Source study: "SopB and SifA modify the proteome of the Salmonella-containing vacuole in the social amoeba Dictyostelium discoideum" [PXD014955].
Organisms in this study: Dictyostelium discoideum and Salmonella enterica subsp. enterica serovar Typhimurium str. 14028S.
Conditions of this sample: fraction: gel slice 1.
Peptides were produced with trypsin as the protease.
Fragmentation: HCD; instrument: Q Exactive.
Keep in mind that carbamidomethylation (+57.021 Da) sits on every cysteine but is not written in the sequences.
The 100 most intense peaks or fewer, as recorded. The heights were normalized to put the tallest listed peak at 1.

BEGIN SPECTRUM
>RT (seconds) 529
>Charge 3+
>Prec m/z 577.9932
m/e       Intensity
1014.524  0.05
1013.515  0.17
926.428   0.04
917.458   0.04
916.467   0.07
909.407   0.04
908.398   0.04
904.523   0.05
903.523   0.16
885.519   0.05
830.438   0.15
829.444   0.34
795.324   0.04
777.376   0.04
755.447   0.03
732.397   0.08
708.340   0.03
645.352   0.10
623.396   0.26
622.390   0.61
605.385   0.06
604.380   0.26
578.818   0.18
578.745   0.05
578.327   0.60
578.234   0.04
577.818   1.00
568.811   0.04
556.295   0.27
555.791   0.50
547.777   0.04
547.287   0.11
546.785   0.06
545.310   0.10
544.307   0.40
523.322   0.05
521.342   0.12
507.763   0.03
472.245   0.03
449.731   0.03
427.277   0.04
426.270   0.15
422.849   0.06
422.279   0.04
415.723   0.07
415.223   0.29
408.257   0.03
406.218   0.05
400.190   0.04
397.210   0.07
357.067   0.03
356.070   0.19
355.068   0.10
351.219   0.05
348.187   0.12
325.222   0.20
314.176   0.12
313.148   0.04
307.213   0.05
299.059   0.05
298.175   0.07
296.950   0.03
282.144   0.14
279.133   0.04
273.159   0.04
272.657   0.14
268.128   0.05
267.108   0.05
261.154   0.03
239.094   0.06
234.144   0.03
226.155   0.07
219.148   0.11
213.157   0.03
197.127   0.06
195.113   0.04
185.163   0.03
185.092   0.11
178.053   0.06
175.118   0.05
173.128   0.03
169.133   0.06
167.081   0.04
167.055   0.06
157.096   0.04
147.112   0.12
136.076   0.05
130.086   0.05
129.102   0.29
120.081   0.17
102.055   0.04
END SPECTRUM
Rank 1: KPVPVTPPSPSTPVSNK
ID confidence: 99%
Modified residues: none
Precursor mass error: +0.6 ppm
Bond coverage: 14 of 16
Species: Dictyostelium discoideum
Precursor neutral mass: 1730.958 Da
Order not shown by the fragments: K1-P2, P13-V14
Assigned peaks: 129.102 -> y1-H2O; 130.086 -> y1-NH3; 147.112 -> y1; 157.096 -> int(PS-CO); 167.081 -> int(PS-H2O); 169.133 -> int(PV-CO); 185.092 -> int(PS); 195.113 -> int(PP); 197.127 -> int(PV); 226.155 -> b2; 261.154 -> y2; 272.657 -> y5^2; 273.159 -> y5^2 isotope; 282.144 -> int(PPS); 298.175 -> int(PVT); 307.213 -> b3-H2O; 314.176 -> y6-H2O^2; 325.222 -> b3; 348.187 -> y3; 351.219 -> b7-H2O^2; 406.218 -> y8-H2O^2; 415.223 -> y8^2; 415.723 -> y8^2 isotope; 422.279 -> b4; 449.731 -> y9-H2O^2; 521.342 -> b5; 544.307 -> y5; 545.310 -> y5 isotope; 546.785 -> y11-H2O^2; 555.791 -> y11^2; 556.295 -> y11^2 isotope; 604.380 -> b6-H2O; 605.385 -> b6-H2O isotope; 622.390 -> b6; 623.396 -> b6 isotope; 645.352 -> y6; 732.397 -> y7; 829.444 -> y8; 885.519 -> b9-H2O; 903.523 -> b9; 904.523 -> b9 isotope; 916.467 -> y9; 1013.515 -> y10; 1014.524 -> y10 isotope